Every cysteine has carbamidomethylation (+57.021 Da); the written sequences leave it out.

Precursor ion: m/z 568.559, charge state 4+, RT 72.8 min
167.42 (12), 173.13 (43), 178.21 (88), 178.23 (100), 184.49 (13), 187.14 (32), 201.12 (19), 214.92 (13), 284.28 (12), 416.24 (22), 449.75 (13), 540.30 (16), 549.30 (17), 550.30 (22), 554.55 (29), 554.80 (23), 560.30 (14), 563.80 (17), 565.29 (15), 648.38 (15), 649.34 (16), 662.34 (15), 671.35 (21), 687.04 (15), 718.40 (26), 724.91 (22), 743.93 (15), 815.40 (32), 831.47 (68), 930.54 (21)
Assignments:
y6 831.47
y5 718.40
b8-H2O++ 554.80
y6++ 416.24
y7 930.54
b10++ 671.35
b8++ 563.80
y12++ 743.93
b10-H2O++ 662.34
Ranked matches:
1) LEK[+114.0429]HYLDINTVLEKWQK (90%)
Elemental formula: C104H163N27O30; Calculated mass: 2270.2059 Da; Bonds covered: 5 of 16; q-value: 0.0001; Source protein: E3 ubiquitin-protein ligase RNF213 (RNF213, Q63HN8); Location: 3169-3185; Organism: Homo sapiens; Residues whose order the peaks leave open: L1-Y5, L6-I8, N9-T10, E13-K17

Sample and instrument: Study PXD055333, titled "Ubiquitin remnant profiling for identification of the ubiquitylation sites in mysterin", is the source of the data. The material is from Homo sapiens. Conditions of this sample: strain: HEK293T; material: cells; genotype: mysterin RING finger mutant (H4014N) overexpression; extract: K-ε-GG ubiquitin remnant peptide enrichment. Digestion: trypsin. Recorded with HCD fragmentation (instrument: Orbitrap Fusion Lumos).